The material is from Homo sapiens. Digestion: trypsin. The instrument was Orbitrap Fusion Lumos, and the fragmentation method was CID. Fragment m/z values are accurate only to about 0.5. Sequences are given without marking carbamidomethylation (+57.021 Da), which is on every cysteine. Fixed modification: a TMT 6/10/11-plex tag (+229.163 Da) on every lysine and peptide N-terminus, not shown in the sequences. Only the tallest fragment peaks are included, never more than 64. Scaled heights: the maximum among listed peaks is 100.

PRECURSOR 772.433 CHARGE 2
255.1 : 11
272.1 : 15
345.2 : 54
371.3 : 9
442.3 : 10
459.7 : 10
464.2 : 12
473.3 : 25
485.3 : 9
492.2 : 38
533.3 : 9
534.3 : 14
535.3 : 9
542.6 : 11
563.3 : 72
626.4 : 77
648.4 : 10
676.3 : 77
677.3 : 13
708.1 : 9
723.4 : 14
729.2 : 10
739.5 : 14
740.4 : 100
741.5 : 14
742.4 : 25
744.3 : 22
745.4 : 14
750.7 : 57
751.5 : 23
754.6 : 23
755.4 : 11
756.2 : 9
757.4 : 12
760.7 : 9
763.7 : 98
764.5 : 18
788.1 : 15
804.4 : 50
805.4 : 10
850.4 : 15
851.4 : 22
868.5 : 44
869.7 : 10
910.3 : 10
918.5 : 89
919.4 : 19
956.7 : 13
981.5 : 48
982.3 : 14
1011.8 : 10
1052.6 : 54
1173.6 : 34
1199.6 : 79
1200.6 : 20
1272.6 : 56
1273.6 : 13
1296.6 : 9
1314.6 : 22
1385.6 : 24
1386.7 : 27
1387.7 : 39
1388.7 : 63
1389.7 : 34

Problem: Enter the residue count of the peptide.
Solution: Length: 12 residues.

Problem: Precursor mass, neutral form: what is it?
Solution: A neutral mass of 1542.851 Da follows from (m/z − 1.00728) × 2.

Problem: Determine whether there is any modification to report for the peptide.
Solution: No.

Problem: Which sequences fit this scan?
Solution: DFALQNPSAVPR (prob. 0.99)

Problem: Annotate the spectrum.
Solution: 255.1: y2-NH3, 272.1: y2, 345.2: b1, 371.3: y3, 442.3: y4, 464.2: a2, 492.2: b2, 563.3: b3, 626.4: y6, 648.4: a4, 676.3: b4, 677.3: b4 isotope, 740.4: y7, 741.5: y7 isotope, 763.7: parent-H2O²⁺, 804.4: b5, 805.4: b5 isotope, 850.4: y8-H2O, 851.4: y8-NH3, 868.5: y8, 918.5: b6, 919.4: b6 isotope, 981.5: y9, 1052.6: y10, 1173.6: b9, 1199.6: y11, 1200.6: y11 isotope, 1272.6: b10, 1273.6: b10 isotope

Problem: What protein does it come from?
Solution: Insulin-like growth factor-binding protein complex acid labile subunit (IGFALS, P35858), residues 549 to 560.

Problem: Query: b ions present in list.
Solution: b1, b2, b3, b4, b5, b6, b9 and b10.

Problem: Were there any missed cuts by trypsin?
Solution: No site was missed.

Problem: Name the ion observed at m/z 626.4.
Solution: mz=626.4; ion=y6; description=the last 6 residues (PSAVPR), charge 1+